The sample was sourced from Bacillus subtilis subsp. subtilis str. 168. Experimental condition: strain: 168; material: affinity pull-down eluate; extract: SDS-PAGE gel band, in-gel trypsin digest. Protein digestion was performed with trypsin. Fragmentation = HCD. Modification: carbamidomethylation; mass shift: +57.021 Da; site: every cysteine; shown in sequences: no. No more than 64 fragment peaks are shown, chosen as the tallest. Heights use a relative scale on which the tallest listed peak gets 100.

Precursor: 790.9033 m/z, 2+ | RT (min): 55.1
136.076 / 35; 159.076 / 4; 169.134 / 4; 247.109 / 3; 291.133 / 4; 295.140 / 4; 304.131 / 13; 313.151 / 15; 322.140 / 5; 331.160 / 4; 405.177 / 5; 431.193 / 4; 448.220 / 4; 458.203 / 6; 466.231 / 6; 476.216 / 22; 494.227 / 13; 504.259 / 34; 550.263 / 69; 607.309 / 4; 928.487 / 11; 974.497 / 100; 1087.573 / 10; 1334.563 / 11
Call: TGYTAIPVLDPS[Formyl]YR
How sure: 35%
Competing matches: another sequence or form 65%
Precursor neutral mass: 1579.792 Da
Labelled peaks:
m/z 974.50: y8
m/z 550.26: y4
m/z 136.08: Y immonium
m/z 476.22: b5-H2O
m/z 304.13: b3-H2O
m/z 494.23: b5
m/z 1087.57: y9
m/z 466.23: a5
m/z 322.14: b3
m/z 405.18: b4-H2O
m/z 607.31: b6
m/z 159.08: b2